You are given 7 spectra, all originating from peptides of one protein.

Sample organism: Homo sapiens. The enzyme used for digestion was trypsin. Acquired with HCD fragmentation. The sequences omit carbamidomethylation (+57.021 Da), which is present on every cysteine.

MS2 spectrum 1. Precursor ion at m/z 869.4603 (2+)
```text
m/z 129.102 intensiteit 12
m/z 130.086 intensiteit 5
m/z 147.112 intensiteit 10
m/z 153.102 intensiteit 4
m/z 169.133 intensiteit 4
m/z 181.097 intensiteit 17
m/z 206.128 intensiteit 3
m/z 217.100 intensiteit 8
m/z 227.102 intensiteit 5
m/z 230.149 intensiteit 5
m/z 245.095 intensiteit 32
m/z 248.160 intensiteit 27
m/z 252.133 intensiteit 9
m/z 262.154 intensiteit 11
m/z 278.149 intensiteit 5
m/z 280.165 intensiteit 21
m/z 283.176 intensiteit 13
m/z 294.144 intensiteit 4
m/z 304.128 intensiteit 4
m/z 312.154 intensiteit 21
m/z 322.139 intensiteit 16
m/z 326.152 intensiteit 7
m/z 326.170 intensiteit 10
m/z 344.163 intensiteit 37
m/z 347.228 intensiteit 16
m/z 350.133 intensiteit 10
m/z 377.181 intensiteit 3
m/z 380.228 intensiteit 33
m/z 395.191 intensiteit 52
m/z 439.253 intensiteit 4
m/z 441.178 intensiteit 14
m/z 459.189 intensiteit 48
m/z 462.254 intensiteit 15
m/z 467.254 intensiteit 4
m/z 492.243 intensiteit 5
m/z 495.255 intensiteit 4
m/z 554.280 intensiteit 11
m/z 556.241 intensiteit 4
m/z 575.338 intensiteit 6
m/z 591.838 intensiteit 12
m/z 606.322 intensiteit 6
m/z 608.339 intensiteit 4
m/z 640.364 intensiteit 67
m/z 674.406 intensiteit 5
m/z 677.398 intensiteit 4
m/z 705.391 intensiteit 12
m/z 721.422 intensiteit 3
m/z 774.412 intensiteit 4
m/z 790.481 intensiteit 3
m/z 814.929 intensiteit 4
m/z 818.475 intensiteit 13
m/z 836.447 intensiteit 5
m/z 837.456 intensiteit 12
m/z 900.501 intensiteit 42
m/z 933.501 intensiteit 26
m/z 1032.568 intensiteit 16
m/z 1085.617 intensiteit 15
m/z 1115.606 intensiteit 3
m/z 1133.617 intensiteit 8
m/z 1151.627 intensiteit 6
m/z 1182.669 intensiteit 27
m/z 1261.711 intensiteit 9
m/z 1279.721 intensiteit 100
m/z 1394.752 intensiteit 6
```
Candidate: M(ox)PVDPPGKPEVIDVTK
P(correct): 0.99
Identified fragments:
mz,ion
129.102,y1-H2O
130.086,y1-NH3
147.112,y1
181.097,b2-CH4SO
217.100,a2
227.102,internal-PE
230.149,y2-H2O
245.095,b2
248.160,y2
252.133,internal-PPG
280.165,b3-CH4SO
283.176,internal-PGK
312.154,internal-PVD
326.152,b3-H2O
326.170,internal-PEV
344.163,b3
347.228,y3
380.228,internal-PPGK
395.191,b4-CH4SO
439.253,internal-PEVI
441.178,b4-H2O
459.189,b4
462.254,y4
492.243,b5-CH4SO
554.280,internal-PEVID
556.241,b5
575.338,y5
591.838,y11++
606.322,internal-PPGKPE
608.339,internal-PGKPEV
640.364,y12++
674.406,y6
774.412,b8-CH4SO
837.456,prec-CH4SO++
900.501,y8
1085.617,y10
1182.669,y11
1261.711,y12-H2O
1279.721,y12
1394.752,y13

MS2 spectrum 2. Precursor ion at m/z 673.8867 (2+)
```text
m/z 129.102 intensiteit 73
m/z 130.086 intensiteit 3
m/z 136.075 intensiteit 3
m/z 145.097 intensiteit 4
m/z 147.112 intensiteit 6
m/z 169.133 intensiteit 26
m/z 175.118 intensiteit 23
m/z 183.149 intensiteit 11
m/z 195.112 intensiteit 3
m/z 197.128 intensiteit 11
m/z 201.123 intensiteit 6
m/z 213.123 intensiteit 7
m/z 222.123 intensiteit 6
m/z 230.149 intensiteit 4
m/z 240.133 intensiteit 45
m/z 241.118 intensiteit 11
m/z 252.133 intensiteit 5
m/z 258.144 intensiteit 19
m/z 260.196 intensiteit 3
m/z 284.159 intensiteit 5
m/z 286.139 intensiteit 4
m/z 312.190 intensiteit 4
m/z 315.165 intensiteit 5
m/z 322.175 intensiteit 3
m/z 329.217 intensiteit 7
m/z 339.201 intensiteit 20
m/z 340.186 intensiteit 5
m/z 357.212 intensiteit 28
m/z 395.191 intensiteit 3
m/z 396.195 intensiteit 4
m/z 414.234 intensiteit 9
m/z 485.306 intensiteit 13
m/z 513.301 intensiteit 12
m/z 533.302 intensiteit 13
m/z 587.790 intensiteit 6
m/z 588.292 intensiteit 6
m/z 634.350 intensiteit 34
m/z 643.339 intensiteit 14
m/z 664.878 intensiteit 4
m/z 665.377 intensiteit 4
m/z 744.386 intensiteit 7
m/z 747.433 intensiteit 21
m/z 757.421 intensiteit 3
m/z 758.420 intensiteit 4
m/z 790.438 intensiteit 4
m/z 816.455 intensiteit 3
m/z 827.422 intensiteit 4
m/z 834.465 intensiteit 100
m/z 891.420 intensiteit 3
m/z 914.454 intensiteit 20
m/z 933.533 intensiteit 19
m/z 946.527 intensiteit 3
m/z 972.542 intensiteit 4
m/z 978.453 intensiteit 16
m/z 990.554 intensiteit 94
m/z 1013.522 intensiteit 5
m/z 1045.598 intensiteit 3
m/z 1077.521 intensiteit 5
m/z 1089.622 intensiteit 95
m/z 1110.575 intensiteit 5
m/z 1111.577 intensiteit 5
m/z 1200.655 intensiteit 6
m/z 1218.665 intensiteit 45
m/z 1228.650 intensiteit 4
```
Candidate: KEVGVSITGTTVR
P(correct): 0.99
Identified fragments:
mz,ion
175.118,y1
201.123,internal-SI
230.149,a2
240.133,b2-H2O
241.118,b2-NH3
258.144,b2
286.139,internal-EVG
329.217,a3
339.201,b3-H2O
340.186,b3-NH3
357.212,b3
414.234,b4
485.306,a5
513.301,b5
533.302,y5
634.350,y6
664.878,prec-H2O++
665.377,prec-H2O++ isotope
747.433,y7
816.455,y8-H2O
834.465,y8
933.533,y9
972.542,b10
990.554,y10
1089.622,y11
1200.655,y12-H2O
1218.665,y12

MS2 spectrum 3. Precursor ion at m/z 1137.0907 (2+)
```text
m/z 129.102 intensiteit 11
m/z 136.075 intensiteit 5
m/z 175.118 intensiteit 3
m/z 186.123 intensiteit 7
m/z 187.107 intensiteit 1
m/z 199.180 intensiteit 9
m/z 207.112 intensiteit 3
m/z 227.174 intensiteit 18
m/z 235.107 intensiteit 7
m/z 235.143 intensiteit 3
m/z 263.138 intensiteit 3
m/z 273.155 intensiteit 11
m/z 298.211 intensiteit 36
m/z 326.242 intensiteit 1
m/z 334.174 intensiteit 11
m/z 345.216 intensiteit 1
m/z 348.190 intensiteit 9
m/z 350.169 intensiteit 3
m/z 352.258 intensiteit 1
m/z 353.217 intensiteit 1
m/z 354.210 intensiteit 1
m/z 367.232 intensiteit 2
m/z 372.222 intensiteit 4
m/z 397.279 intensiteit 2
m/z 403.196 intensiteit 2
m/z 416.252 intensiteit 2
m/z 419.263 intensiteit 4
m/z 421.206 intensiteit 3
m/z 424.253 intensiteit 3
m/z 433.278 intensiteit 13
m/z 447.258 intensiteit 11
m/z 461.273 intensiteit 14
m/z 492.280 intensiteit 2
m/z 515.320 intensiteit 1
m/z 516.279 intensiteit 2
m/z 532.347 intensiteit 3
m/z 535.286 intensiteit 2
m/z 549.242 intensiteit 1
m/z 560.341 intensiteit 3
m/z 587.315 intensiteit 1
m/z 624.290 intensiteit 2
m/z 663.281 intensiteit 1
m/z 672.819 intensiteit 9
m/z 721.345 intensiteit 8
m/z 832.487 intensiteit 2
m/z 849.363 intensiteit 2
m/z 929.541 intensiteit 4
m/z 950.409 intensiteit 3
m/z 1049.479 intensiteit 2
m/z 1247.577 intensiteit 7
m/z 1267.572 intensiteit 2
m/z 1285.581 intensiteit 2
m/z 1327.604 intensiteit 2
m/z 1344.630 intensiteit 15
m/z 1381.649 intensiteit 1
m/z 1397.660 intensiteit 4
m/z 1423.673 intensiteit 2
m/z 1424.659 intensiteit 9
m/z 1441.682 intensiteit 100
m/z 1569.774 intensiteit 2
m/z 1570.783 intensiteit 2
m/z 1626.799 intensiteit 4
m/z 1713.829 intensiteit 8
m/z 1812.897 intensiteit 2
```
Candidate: IIAYVSGKPPPTVTWNMNER
P(correct): 0.99
Identified fragments:
mz,ion
136.075,imm Y
175.118,y1
186.123,internal-GK
187.107,internal-VS
199.180,a2
207.112,internal-AY-CO
227.174,b2
235.107,internal-AY
235.143,internal-YV-CO
263.138,internal-YV
273.155,internal-SGK
298.211,b3
334.174,internal-AYV
348.190,internal-IAY
350.169,internal-YVS
372.222,internal-VSGK
421.206,internal-AYVS
433.278,a4
447.258,internal-IAYV
461.273,b4
492.280,internal-PPPTV
532.347,a5
549.242,y4
560.341,b5
624.290,y10++
663.281,y5
672.819,y11++
721.345,y12++
832.487,b8
849.363,y6
929.541,b9
950.409,y7
1049.479,y8
1247.577,y10
1327.604,y11-NH3
1344.630,y11
1423.673,y12-H2O
1424.659,y12-NH3
1441.682,y12
1569.774,y13
1570.783,y13 isotope
1626.799,y14
1713.829,y15
1812.897,y16

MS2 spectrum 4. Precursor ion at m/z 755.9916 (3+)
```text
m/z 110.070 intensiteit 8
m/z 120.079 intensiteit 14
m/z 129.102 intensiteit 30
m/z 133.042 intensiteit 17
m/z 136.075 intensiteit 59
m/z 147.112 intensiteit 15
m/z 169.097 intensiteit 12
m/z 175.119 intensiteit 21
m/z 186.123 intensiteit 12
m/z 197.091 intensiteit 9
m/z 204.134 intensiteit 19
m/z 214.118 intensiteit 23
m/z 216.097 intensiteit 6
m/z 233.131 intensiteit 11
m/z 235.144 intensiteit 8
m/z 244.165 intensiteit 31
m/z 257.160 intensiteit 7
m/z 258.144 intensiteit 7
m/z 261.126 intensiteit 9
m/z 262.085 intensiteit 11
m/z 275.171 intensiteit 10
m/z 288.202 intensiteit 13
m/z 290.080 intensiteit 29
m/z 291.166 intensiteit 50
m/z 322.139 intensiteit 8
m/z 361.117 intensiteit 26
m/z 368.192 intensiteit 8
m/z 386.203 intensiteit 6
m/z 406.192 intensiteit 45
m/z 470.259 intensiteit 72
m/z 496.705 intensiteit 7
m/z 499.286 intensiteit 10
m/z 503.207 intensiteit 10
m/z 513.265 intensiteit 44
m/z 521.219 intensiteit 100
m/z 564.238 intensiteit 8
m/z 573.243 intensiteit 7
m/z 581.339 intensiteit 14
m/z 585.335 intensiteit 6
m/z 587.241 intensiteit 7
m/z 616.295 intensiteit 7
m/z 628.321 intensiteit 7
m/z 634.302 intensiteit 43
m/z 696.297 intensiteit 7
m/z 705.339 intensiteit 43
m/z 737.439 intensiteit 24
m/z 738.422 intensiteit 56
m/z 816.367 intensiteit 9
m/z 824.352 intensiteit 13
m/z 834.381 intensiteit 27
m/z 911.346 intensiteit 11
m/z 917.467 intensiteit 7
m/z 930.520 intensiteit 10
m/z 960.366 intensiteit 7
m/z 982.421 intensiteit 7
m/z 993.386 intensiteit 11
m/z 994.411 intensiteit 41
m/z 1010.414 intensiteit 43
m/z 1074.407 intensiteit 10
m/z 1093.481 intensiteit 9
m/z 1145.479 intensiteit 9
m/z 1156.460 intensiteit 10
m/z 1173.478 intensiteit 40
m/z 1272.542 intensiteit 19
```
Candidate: VNTEDHQGEYVCEALN(deam)DSGK
P(correct): 0.99
Identified fragments:
mz,ion
110.070,imm H
129.102,y1-H2O
133.042,imm C(cam)
136.075,imm Y
147.112,y1
186.123,a2
197.091,b2-NH3
204.134,y2
214.118,b2
216.097,internal-NT
262.085,internal-CE-CO
290.080,internal-CE
291.166,y3
361.117,internal-CEA
406.192,y4
496.705,b9-H2O++
503.207,y5-H2O
521.219,y5
587.241,b10++
616.295,y6-H2O
634.302,y6
696.297,b6
705.339,y7
816.367,y8-H2O
824.352,b7
834.381,y8
982.421,a9
993.386,b9-NH3
994.411,y9
1010.414,b9
1093.481,y10
1145.479,a10
1156.460,b10-NH3
1173.478,b10
1272.542,b11

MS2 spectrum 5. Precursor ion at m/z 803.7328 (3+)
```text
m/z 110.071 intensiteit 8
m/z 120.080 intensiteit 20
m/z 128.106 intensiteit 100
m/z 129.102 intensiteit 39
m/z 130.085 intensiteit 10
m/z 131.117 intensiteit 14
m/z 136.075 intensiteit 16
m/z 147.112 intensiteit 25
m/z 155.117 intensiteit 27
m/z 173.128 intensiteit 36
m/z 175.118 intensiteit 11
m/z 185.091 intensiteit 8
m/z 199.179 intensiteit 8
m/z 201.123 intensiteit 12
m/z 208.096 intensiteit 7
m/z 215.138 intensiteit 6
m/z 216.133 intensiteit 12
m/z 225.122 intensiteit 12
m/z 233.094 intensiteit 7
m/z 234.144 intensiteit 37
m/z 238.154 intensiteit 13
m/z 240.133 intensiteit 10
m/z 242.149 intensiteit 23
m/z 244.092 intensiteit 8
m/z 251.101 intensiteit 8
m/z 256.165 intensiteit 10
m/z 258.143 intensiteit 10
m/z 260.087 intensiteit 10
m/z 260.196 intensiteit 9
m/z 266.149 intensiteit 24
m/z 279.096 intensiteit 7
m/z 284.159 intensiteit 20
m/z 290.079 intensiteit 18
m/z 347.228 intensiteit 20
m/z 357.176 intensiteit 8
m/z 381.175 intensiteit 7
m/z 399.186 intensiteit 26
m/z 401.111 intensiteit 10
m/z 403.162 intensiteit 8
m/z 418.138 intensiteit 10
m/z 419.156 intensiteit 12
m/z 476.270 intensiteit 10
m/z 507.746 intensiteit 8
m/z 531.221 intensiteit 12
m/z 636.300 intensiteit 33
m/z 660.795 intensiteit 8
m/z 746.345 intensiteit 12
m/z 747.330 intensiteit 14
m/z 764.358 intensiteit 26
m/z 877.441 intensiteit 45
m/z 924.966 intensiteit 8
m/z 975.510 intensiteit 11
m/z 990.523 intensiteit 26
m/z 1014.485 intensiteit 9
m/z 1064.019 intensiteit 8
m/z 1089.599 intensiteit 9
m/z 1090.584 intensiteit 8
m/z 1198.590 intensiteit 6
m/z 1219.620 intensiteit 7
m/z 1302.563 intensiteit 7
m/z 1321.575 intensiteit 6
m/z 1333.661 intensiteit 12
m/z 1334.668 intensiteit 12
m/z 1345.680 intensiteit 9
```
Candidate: (ac)-LQDYTGVEKDEVILQCEISK
P(correct): 0.99
Identified fragments:
mz,ion
128.106,a1
129.102,y1-H2O
130.085,y1-NH3
136.075,imm Y
147.112,y1
173.128,internal-IS-CO
201.123,internal-IS
216.133,y2-H2O
234.144,y2
240.133,internal-EK-H2O
242.149,internal-LQ
244.092,internal-QD
251.101,internal-DY-CO
256.165,a2
258.143,internal-EK
266.149,b2-H2O
279.096,internal-DY
284.159,b2
290.079,internal-CE
347.228,y3
381.175,b3-H2O
399.186,b3
403.162,internal-CEI
418.138,internal-QCE
476.270,y4
531.221,internal-LQCE
636.300,y5
660.795,b11++
746.345,y6-H2O
747.330,y6-NH3
764.358,y6
877.441,y7
990.523,y8
1089.599,y9
1333.661,y11
1334.668,y11 isotope

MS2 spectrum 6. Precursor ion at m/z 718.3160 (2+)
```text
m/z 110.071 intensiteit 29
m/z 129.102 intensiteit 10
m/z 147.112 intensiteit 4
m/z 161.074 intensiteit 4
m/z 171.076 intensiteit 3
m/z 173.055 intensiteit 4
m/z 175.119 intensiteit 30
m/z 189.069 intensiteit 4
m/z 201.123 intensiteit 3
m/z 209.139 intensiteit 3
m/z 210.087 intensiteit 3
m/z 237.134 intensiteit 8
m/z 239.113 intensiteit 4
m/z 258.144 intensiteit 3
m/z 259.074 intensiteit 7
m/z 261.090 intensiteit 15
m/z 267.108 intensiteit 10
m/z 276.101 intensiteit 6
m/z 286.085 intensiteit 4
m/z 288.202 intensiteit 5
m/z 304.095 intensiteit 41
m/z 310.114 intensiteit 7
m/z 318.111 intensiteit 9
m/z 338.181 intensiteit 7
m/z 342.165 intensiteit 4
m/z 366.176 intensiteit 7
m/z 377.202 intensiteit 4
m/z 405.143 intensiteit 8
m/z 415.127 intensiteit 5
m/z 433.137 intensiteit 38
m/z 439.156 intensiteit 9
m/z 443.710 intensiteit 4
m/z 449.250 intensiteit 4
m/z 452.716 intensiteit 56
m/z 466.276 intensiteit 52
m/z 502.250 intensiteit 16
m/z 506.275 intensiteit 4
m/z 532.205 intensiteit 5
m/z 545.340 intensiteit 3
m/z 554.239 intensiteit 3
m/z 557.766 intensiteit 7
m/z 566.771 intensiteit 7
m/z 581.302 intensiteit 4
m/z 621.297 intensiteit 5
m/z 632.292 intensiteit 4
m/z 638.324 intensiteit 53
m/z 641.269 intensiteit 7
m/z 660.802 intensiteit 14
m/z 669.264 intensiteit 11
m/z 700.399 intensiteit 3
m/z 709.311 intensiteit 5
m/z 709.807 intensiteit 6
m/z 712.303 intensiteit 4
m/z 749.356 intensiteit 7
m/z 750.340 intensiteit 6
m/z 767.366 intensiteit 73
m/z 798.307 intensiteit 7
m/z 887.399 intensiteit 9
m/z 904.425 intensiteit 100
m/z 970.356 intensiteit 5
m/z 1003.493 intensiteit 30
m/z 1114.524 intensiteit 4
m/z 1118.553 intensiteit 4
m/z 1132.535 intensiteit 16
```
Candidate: DGMEVHEGDKYR
P(correct): 0.99
Identified fragments:
mz,ion
110.071,imm H
161.074,internal-GM-CO
173.055,b2
175.119,y1
189.069,internal-GM
209.139,internal-VH-CO
237.134,internal-VH
239.113,internal-HE-CO
261.090,internal-ME
267.108,internal-HE
276.101,a3
286.085,b3-H2O
304.095,b3
318.111,internal-GME
338.181,y2
366.176,internal-EVH
405.143,a4
415.127,b4-H2O
433.137,b4
439.156,internal-HEGD
443.710,y7-H2O++
449.250,y3-NH3
452.716,y7++
466.276,y3
502.250,y8++
532.205,b5
557.766,y9-H2O++
566.771,y9++
581.302,y4
621.297,y5-NH3
632.292,y10++
638.324,y5
641.269,a6
660.802,y11++
669.264,b6
709.311,prec-H2O++
709.807,prec-NH3++
749.356,y6-H2O
750.340,y6-NH3
767.366,y6
798.307,b7
887.399,y7-NH3
904.425,y7
970.356,b9
1003.493,y8
1114.524,y9-H2O
1132.535,y9

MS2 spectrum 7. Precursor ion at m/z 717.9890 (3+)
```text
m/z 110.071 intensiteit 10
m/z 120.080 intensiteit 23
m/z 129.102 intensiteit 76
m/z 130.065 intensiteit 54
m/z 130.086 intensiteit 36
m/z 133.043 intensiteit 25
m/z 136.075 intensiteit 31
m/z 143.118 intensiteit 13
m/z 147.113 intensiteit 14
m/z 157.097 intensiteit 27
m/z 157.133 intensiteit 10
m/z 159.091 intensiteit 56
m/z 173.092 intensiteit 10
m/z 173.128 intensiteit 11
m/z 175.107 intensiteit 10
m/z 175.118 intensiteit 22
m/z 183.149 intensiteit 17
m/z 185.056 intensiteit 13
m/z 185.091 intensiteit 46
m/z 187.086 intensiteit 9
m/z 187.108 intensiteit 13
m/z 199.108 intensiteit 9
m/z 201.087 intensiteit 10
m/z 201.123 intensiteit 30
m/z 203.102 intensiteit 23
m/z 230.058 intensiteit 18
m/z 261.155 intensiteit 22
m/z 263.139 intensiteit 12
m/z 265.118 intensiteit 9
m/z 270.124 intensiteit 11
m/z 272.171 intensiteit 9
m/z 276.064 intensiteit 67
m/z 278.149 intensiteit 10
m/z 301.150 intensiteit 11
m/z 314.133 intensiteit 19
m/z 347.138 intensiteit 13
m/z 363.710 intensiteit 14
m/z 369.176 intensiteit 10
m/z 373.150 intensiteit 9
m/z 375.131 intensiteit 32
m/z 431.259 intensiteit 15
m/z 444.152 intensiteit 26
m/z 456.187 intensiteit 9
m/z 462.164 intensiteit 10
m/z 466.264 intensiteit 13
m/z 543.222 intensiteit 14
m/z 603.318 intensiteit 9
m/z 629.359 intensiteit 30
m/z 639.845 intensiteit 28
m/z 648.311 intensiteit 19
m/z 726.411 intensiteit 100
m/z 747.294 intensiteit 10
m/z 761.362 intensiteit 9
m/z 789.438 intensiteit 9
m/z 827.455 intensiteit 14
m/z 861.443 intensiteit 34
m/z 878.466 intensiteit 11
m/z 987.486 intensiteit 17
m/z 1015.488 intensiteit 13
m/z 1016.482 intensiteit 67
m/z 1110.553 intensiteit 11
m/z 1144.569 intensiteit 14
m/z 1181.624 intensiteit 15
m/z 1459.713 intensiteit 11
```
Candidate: CDVSVGEWTMCTPPTGINK
P(correct): 0.99
Identified fragments:
mz,ion
129.102,y1-H2O
130.086,y1-NH3
133.043,a1
147.113,y1
159.091,imm W
261.155,y2
276.064,b2
347.138,a3
363.710,y7++
373.150,internal-GEW
375.131,b3
431.259,y4
444.152,b4-H2O
456.187,internal-CTPP
462.164,b4
466.264,internal-PPTGI
543.222,b5-H2O
629.359,y6
726.411,y7
747.294,b7
827.455,y8
987.486,y9

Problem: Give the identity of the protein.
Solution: Titin (TTN, Q8WZ42).